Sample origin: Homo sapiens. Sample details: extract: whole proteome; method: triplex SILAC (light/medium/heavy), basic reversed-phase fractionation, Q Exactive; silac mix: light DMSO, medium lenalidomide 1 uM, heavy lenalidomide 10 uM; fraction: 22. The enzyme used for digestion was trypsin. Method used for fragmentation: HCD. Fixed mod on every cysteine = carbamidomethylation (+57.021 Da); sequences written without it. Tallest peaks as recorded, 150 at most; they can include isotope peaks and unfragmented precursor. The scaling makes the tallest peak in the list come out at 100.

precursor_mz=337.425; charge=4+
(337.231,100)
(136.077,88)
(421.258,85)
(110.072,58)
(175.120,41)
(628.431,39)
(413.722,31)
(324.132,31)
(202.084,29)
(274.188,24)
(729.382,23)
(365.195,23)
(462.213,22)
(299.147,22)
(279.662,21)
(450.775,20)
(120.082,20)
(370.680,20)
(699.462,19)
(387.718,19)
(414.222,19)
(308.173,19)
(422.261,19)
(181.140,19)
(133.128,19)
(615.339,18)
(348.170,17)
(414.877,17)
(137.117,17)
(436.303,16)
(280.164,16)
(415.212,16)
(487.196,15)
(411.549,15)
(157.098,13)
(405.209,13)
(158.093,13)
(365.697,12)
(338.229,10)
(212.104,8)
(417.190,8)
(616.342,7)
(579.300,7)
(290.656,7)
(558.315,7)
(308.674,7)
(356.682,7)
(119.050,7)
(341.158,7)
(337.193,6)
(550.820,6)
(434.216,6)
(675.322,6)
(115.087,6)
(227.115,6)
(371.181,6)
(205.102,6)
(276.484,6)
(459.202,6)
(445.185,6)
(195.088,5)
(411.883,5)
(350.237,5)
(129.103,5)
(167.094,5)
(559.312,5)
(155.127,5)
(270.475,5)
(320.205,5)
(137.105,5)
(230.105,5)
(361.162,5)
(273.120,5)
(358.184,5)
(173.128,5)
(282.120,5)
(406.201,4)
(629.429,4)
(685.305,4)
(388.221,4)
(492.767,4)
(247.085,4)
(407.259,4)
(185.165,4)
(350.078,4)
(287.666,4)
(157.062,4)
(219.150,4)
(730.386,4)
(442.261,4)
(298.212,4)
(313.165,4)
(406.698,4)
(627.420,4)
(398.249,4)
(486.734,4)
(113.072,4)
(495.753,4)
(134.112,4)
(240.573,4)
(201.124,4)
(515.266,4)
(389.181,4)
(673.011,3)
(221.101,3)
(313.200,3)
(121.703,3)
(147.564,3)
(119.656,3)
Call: NSRYPNGHFVR [almost certain, 99%]
PTMs: none
Organism: Homo sapiens
Neutral mass: 1345.671 Da
Residues the ladder does not order: none
Ion assignments: imm(H) (110.072); imm(F) (120.082); imm(Y) (136.077); y1-NH3 (158.093); internal GH-CO (167.094); y1 (175.120); internal GH (195.088); b2 (202.084); internal PN (212.104); y2 (274.188); y4^2 (279.662); y4^2 iso1 (280.164); y5^2 (308.173); y5^2 iso1 (308.674); b3-NH3 (341.158); y6-NH3^2 (356.682); b3 (358.184); y6^2 (365.195); y6^2 iso1 (365.697); y7-NH3^2 (405.209); y10^3 (411.549); y10^3 iso1 (411.883); y7^2 (413.722); y7^2 iso1 (414.222); y3 (421.258); y3 iso1 (422.261); y4 (558.315); y5 (615.339); y5 iso1 (616.342); y6 (729.382); y6 iso1 (730.386)